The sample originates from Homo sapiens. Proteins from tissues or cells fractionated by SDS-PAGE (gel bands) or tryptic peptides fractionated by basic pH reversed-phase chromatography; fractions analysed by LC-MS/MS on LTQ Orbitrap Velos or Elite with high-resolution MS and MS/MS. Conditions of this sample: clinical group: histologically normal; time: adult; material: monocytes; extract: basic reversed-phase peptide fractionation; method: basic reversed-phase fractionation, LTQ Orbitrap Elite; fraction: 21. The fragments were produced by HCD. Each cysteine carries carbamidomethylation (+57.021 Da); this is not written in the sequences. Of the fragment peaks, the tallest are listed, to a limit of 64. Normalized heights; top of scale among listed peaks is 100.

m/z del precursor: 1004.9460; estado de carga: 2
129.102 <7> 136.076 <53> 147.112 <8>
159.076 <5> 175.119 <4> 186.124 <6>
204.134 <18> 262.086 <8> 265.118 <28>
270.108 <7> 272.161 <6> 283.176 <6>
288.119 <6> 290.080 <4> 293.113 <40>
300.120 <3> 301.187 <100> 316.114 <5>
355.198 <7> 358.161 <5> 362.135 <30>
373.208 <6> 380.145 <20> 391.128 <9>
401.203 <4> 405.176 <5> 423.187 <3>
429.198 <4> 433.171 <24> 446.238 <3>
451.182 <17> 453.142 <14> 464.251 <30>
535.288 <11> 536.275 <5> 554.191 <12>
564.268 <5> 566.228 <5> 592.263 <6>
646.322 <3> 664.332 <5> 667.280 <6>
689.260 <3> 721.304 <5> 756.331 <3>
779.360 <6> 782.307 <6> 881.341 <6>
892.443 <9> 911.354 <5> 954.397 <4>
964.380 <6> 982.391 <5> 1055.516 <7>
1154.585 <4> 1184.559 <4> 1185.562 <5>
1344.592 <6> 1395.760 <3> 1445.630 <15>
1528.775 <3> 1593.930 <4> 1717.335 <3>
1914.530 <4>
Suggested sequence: YESAITCEYLDEAYPGK
P(correct): 0.99
Monoisotopic mass: 2007.8772 Da | Error: +0.1 ppm | Intensity explained: 86% | Bond coverage: 15 of 16 | Protein match: Glutathione S-transferase omega-1 (GSTO1, P78417) | Residues: 84-100 | Observed mass: 2007.877 Da | Stretches of unproven order: Y1-E2
Fragment annotation:
y1	147.112
y2	204.134
y3	301.187
y4	464.251
y5	535.288
y6	664.332
y7	779.360
y8	892.443
y9	1055.516
y10	1184.559
y11	1344.592
y12	1445.630
b2	293.113
b3	380.145
b4	451.182
b5	564.268
b8	954.397
y1-H2O	129.102
y2-H2O	186.124
y3-H2O	283.176
y4-H2O	446.238
y6-H2O	646.322
b3-H2O	362.135
b4-H2O	433.171
a2	265.118
a4	423.187
a5	536.275
internal-SA	159.076
internal-TC	262.086
internal-ESA-H2O	270.108
internal-SAI	272.161
internal-ESA	288.119
internal-CE	290.080
internal-DEA	316.114
internal-LDE	358.161
internal-SAIT	373.208
internal-TCE	391.128
internal-ESAI	401.203
internal-LDEA	429.198
internal-CEY	453.142
internal-TCEY	554.191
internal-CEYL	566.228
Imm-Y	136.076
y10 isotope	1185.562